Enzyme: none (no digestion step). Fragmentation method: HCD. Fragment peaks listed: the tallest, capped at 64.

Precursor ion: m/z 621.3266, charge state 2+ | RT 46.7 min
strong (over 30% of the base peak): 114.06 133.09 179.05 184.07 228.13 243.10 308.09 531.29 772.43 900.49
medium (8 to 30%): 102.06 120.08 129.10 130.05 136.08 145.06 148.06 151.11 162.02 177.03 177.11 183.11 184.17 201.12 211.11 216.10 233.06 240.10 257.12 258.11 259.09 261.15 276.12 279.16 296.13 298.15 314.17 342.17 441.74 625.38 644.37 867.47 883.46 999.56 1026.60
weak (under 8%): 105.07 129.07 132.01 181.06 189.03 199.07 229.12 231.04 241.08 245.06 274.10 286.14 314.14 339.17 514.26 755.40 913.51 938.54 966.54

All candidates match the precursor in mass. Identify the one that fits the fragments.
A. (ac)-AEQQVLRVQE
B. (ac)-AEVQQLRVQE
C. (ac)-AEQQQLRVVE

Pick B, (ac)-AEVQQLRVQE.

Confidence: 99%
Assignments: b2 243.10; y7 900.49; b1 114.06; y6 772.43; y4 531.29; b3 342.17; y5 644.37; y1-H2O 130.05; y2-H2O 258.11; b7 867.47; a3 314.17; y2-NH3 259.09; imm E 102.06; y1 148.06; y7-NH3 883.46; y7-H2O^2 441.74; y2 276.12; y8 999.56; a8 938.54; b8 966.54; y6-NH3 755.40; y4-NH3 514.26